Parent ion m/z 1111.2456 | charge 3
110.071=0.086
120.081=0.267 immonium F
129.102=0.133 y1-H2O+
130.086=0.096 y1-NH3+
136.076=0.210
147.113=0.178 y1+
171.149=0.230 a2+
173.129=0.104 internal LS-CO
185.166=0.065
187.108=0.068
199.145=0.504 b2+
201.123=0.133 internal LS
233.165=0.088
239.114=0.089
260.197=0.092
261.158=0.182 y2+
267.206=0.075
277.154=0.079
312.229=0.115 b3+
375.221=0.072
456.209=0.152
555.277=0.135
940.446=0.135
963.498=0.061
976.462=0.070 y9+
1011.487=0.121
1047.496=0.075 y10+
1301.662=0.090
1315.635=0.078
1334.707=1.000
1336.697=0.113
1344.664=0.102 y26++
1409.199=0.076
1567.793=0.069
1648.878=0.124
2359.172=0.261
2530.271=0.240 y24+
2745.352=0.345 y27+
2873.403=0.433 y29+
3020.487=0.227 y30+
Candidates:
* VVIFGAGSAGIGIADQIRDTMVLAGLSEEEANK, strong, 90%
Modifications: none; Formula: C144H239N39O49S; Calculated mass: 3330.7130 Da; Mass error: +0.6 ppm; Bonds covered: 10 of 32; Source protein: NAD-dependent malic enzyme 2 (maeA, P45868); Position in protein: 318-350; Observed mass: 3330.715 Da; Order taken from the database: G5-A6, S8-A9, G10-L23, G25-A31

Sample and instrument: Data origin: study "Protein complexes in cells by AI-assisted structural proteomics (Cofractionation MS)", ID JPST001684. The sample derives from Bacillus subtilis subsp. subtilis str. 168. Recorded for this sample: strain: 168. Digestion of the proteins employed trypsin. The spectra were recorded on Q Exactive.